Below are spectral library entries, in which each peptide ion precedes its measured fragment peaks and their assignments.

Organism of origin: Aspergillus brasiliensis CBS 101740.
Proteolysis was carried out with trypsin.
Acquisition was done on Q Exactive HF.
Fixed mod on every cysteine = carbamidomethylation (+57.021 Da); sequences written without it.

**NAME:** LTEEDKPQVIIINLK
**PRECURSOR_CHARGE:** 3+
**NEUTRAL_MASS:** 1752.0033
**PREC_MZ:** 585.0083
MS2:
129.10 = 100 <y1-H2O>
1037.66 = 81 <y9>
187.14 = 60 <a2>
226.12 = 46 <int PQ>
142.12 = 41
231.10 = 36 <int TE>
600.41 = 34 <y5>
197.13 = 34 <b2-H2O>
215.14 = 34 <b2>
260.20 = 33 <y2>
487.32 = 31 <y4>
147.11 = 30 <y1>
769.95 = 30 <y13++>
374.24 = 29 <y3>
136.08 = 26
438.27 = 25 <int PQVI>
240.13 = 24
199.18 = 23
244.13 = 22 <int DK>
288.20 = 22
169.13 = 21
812.56 = 21 <y7>
713.49 = 21 <y6>
551.35 = 20 <int PQVII>
152.11 = 18
175.12 = 17
1036.52 = 17
357.21 = 17 <y3-NH3>
341.22 = 16 <int QVI>
820.46 = 15 <y14++>
610.29 = 15
325.19 = 15 <int PQV>
519.34 = 15 <y9++>
1153.61 = 15 <b10>
121.63 = 15
130.07 = 14
203.10 = 14 <int TE-CO>
704.77 = 14
705.42 = 14 <y12++>
173.13 = 14
337.15 = 13
923.58 = 13 <y8-NH3>
129.07 = 13
705.29 = 13
469.25 = 12
696.42 = 12 <y12-H2O++>
729.31 = 12
194.94 = 11
679.32 = 11
156.33 = 11
//
Chance of being right: 99%

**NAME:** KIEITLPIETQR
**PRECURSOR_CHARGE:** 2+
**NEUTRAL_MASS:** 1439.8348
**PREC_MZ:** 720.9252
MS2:
743.41 = 100 <y6>
129.10 = 88
302.60 = 87
957.53 = 76 <y8>
288.20 = 63
1199.65 = 58 <y10>
909.42 = 42
1038.46 = 38
304.11 = 37
175.12 = 34 <y1>
1070.63 = 32 <y9>
286.10 = 28
187.11 = 25
1312.75 = 25 <y11>
197.17 = 23
171.07 = 22
117.55 = 20
103.60 = 17
145.37 = 17
958.52 = 17
102.54 = 17
191.71 = 17
218.83 = 16
//
Chance of being right: 99%

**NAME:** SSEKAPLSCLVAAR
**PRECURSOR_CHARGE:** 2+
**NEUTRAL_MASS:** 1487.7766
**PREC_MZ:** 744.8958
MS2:
986.54 = 100 <y9>
129.10 = 37
1057.58 = 36 <y10>
503.24 = 26 <b5>
485.24 = 15 <b5-H2O>
240.13 = 14 <int EK-H2O>
776.41 = 7 <y7>
286.10 = 7 <b3-H2O>
493.77 = 6 <y9++>
432.21 = 6 <b4>
329.18 = 5 <int EKA>
729.01 = 5
175.12 = 5 <y1>
258.14 = 5 <int EK>
302.62 = 5
475.25 = 4 <a5>
1185.68 = 4 <y11>
593.34 = 4 <y11++>
889.49 = 3 <y8>
317.19 = 3 <y3>
157.06 = 3 <b2-H2O>
175.07 = 3 <b2>
645.61 = 3
304.11 = 3 <b3>
597.43 = 3
665.10 = 2
450.20 = 2
645.51 = 2
670.34 = 2
235.92 = 2
736.39 = 2
107.74 = 2
1352.13 = 2
//
Chance of being right: 99%

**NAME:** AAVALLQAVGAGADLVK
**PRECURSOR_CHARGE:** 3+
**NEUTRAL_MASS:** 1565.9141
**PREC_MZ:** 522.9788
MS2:
730.41 = 100 <y8>
426.27 = 40 <b5>
301.06 = 39
313.19 = 34 <b4>
115.09 = 30 <a2>
143.08 = 29 <b2>
242.15 = 27 <b3>
602.35 = 27 <y6>
300.06 = 25
136.08 = 21
284.20 = 19 <int VAL>
310.21 = 19
497.31 = 19
175.12 = 18
120.08 = 18
398.28 = 16 <a5>
829.47 = 16 <y9>
900.51 = 16 <y10>
129.10 = 16 <y1-H2O>
357.18 = 15 <int GADL>
254.64 = 15
418.03 = 14
244.09 = 14 <int GAD>
272.89 = 13
143.12 = 13
579.35 = 13
211.71 = 12
1200.73 = 12
//
Chance of being right: 99%

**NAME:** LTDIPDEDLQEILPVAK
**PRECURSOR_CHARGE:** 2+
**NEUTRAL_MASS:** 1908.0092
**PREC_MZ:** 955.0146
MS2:
330.17 = 100 <b3>
312.16 = 66 <b3-H2O>
1466.77 = 64 <y13>
414.27 = 64 <y4>
201.12 = 34 <y2-NH3>
415.25 = 30
940.43 = 22
827.34 = 20
1053.52 = 20
527.36 = 19 <y5>
197.13 = 19 <b2-H2O>
215.14 = 18 <b2>
457.16 = 17 <int PDED>
218.15 = 15 <y2>
1010.61 = 11 <y9>
769.48 = 11 <y7>
187.14 = 10 <a2>
213.09 = 10 <int PD>
342.13 = 9 <int PDE>
733.89 = 9 <y13++>
599.30 = 9
698.29 = 9 <int PDEDLQ>
1054.51 = 9
211.14 = 9 <int IP>
1369.72 = 9 <y12>
136.08 = 9
570.23 = 9
640.44 = 8 <y6>
147.11 = 8 <y1>
1254.68 = 7 <y11>
268.17 = 7 <int PVA>
809.33 = 7
922.39 = 7
302.57 = 7
486.22 = 7
258.15 = 7
897.54 = 7 <y8>
1025.52 = 7
371.15 = 6
583.41 = 6
217.08 = 6 <int TD>
214.04 = 6
258.11 = 5 <int QE>
542.24 = 5
169.13 = 5
227.18 = 5 <int IL>
1125.66 = 5 <y10>
543.25 = 4
878.14 = 4
183.15 = 4 <int IP-CO>
339.20 = 4
159.09 = 4
683.19 = 4
//
Chance of being right: 99%

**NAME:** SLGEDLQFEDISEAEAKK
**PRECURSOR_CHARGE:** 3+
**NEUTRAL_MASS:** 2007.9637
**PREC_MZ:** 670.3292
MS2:
173.13 = 100 <a2>
302.10 = 23 <int GED>
201.12 = 22 <b2>
1266.62 = 22 <y11>
762.40 = 20 <y7>
1119.55 = 14 <y10>
990.50 = 11 <y9>
187.07 = 8 <int GE>
689.33 = 7 <y12-NH3++>
904.92 = 7 <y16++>
546.33 = 7 <y5>
415.18 = 6 <int LGED>
875.48 = 6 <y8>
387.19 = 5 <b4>
1377.66 = 5 <y12-NH3>
159.08 = 5 <int GE-CO>
346.24 = 5 <y3>
357.18 = 4 <int DLQ>
200.14 = 4 <int AK>
688.84 = 4 <y12-H2O++>
475.29 = 4 <y4>
229.12 = 4 <int DL>
242.15 = 4 <int LQ>
675.37 = 4 <y6>
1394.67 = 4 <y12>
1101.53 = 3 <y10-H2O>
1395.65 = 3
245.08 = 3 <int ED>
543.24 = 3
275.21 = 3 <y2>
754.38 = 3 <y13++>
1102.51 = 3 <y10-NH3>
470.19 = 3
369.18 = 3 <b4-H2O>
147.11 = 3 <y1>
503.17 = 2
258.14 = 2 <b3>
415.12 = 2
680.32 = 2
474.53 = 2
205.99 = 2
577.81 = 2
502.20 = 2
616.27 = 2
//
Chance of being right: 99%